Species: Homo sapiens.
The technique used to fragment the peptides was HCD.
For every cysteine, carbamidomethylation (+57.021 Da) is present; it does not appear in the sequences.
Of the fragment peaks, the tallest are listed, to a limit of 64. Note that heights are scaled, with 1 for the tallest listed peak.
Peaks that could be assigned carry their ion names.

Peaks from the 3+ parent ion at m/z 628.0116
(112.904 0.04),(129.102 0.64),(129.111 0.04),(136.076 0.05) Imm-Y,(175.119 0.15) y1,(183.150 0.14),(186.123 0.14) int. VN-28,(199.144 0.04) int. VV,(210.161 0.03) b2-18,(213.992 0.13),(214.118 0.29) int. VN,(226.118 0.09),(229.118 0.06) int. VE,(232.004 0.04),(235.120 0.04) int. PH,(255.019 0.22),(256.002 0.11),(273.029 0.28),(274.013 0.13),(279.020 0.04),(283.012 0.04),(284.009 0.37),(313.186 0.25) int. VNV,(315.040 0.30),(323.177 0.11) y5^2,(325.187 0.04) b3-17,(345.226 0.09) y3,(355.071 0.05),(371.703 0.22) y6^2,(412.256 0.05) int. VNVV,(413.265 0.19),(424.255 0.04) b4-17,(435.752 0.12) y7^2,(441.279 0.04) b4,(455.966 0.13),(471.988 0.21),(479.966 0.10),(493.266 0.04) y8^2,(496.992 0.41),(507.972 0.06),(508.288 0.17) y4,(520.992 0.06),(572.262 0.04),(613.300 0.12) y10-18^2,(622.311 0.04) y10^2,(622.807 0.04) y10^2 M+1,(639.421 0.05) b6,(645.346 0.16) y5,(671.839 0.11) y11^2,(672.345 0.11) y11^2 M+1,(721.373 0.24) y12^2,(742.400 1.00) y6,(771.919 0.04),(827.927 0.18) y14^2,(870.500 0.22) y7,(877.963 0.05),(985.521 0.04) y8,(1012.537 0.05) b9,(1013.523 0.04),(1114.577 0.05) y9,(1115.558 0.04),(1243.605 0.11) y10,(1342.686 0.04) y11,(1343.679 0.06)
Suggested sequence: KVNVVVEEDKPHYGLR, confident, 99%
Modified residues: none | Elemental formula: C84H136N24O25 | Calculated mass: 1881.0108 Da | Explained intensity: 53% | Organism: Homo sapiens